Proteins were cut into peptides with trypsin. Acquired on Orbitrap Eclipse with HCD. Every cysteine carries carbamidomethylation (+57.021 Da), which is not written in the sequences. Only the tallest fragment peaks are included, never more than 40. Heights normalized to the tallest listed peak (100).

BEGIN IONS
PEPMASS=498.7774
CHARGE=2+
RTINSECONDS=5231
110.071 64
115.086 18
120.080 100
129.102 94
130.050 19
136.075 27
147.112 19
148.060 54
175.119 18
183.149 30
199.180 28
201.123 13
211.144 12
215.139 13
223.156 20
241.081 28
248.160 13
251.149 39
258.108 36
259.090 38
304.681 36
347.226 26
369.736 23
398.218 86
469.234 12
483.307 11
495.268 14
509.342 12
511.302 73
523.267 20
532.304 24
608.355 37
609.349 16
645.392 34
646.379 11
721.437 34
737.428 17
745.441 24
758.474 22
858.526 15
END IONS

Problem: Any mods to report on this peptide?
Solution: No, nothing to report.

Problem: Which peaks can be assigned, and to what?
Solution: 110.071 imm. H, 120.080 imm. F, 130.050 y1-H2O, 148.060 y1, 183.149 internal-LP-CO, 211.144 internal-LP, 223.156 internal-HL-CO, 251.149 internal-HL, 258.108 y2-H2O, 259.090 y2-NH3, 304.681 b5++, 398.218 b3, 469.234 y4-NH3, 483.307 a4, 495.268 internal-FHLP, 511.302 b4, 608.355 b5, 721.437 b6

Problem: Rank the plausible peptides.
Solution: IFHLPLQE
Reliability: high, 98%
Other possibilities: none in contention